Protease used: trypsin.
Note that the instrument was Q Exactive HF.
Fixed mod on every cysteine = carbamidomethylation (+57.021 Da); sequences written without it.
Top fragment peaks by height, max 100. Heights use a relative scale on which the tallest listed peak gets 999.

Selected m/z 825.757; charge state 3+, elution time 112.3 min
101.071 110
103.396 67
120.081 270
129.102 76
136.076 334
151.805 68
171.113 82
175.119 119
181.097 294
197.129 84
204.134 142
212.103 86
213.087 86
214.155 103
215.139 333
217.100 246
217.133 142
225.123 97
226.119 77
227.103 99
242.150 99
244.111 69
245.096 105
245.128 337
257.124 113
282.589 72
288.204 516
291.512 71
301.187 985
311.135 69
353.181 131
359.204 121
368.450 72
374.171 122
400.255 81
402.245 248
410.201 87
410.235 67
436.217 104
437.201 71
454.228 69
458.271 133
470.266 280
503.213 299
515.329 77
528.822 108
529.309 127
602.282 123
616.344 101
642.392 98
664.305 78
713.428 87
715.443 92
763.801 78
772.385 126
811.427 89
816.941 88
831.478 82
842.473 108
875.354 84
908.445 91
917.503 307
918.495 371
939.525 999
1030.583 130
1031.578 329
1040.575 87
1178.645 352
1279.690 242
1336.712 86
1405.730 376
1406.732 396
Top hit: GLPFEEVPFYAGQTPEALAVSPR (confidence 0.99)
Modifications: none; Theoretical neutral mass: 2474.2482 Da; Intensity explained: 30%; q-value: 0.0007; Stretches of unproven order: G1-L2, P3-V7, P8-Q13, S21-P22
Matched peaks: 101.071 -> immonium Q | 120.081 -> immonium F | 136.076 -> immonium Y | 171.113 -> b2+ | 175.119 -> y1+ | 257.124 -> internal AGQ | 359.204 -> y3+ | 374.171 -> internal PFE | 458.271 -> y4+ | 470.266 -> y9++ | 503.213 -> internal PFEE | 529.309 -> y5+ | 602.282 -> internal PFEEV | 642.392 -> y6+ | 664.305 -> internal PFYAGQ | 713.428 -> y7+ | 772.385 -> b7+ | 842.473 -> y8+ | 939.525 -> y9+ | 1040.575 -> y10+